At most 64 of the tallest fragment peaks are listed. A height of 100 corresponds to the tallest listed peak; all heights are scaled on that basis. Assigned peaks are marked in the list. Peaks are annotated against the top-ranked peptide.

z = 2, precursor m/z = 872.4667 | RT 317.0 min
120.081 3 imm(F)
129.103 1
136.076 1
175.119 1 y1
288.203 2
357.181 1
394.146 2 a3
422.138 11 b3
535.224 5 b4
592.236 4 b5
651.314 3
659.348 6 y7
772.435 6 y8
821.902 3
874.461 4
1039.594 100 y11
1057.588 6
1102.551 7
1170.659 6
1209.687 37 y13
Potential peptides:
#1 [Formyl]-DMFIGLPAVIGGAGIER (prob. 0.35)
Observed mass: 1742.919 Da

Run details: The study covers Homo sapiens and Toxoplasma gondii RH. Recorded for this sample: strain: RH AP2XII-1 mAID / AP2XI-2 mAID; material: infected human foreskin fibroblast cells; genotype: AP2XII-1 and AP2XI-2 conditional double knockdown (auxin-inducible degron); treatment: indole-3-acetic acid (AP2 depletion); time: 48 h; medium: DMEM with 10% fetal bovine serum. Digestion of the proteins employed trypsin. MS used: Q Exactive HF.